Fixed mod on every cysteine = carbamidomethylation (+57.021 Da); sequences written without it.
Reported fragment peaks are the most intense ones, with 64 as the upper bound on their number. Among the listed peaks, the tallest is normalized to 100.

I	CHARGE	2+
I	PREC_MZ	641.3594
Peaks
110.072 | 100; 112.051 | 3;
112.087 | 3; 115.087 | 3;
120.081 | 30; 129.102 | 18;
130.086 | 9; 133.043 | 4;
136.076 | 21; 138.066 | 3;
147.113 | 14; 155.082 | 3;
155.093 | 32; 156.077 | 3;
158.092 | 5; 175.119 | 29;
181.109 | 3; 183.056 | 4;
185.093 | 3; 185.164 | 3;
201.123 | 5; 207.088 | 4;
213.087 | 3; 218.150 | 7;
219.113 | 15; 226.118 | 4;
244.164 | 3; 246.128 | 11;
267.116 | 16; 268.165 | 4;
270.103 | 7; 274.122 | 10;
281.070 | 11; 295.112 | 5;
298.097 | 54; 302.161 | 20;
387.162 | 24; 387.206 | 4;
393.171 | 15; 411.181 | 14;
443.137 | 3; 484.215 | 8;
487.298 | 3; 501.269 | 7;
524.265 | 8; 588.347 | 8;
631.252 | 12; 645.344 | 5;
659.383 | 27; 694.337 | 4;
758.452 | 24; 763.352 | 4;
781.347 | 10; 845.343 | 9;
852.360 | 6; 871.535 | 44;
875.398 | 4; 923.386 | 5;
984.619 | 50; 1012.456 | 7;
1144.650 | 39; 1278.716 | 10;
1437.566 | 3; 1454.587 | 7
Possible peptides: {"HCILVATAVAAR": 0.99}
Elemental formula: C55H96N18O15S | Neutral mass: 1280.704 Da | Order not fixed by the main ion series: A8-A11
Marked peaks:
175.119,y1
487.298,y5
588.347,y6
659.383,y7
758.452,y8
871.535,y9
984.619,y10
1144.650,y11
298.097,b2
411.181,b3
524.265,b4
158.092,y1-NH3
393.171,b3-H2O
270.103,a2
246.128,internal CI-CO
274.122,internal CI
387.206,internal CIL
110.072,imm. H
112.087,imm. R-NH3
133.043,imm. C(cam)

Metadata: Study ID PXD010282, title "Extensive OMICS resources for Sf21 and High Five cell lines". The study covers Spodoptera frugiperda and Trichoplusia ni. Sample details: strain: Sf21; material: cells; extract: tryptic peptides, high pH reversed-phase prefractionated; method: MaxQuant Andromeda peak list, HCD FTMS. The enzyme used for digestion was trypsin. Fragment peaks have been charge-reduced to 1+ wherever their charge could be determined.